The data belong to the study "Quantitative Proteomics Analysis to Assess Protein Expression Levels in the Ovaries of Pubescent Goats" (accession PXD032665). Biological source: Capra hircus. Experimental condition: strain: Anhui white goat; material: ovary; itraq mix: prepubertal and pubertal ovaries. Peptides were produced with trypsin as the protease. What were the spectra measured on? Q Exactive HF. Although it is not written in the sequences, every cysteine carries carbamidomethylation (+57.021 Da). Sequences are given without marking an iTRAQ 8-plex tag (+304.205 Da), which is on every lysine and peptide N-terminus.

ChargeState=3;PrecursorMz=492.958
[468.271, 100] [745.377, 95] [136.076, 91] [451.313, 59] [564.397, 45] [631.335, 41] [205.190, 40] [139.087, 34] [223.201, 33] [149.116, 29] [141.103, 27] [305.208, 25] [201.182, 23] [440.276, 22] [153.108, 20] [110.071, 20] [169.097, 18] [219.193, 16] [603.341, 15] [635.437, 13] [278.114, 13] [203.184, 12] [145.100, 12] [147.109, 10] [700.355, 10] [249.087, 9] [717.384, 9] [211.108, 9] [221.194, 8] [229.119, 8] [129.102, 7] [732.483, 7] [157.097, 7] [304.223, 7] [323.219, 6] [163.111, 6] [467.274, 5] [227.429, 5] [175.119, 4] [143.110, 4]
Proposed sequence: YYNAPLK
Posterior probability: 85%
Alternative assignments: YYNPALK (5%)
Molecular formula: C56[13C]14H109N15[15N]2O17
Intensity explained: 57%
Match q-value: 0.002
Order not shown by the fragments: A4-P5
Fragment matches, assuming the first:
136.076  imm(Y)
169.097  internal AP
305.208  cleaved tag
440.276  a1
451.313  y1
468.271  b1
564.397  y2
603.341  a2
631.335  b2
717.384  a3
732.483  y4
745.377  b3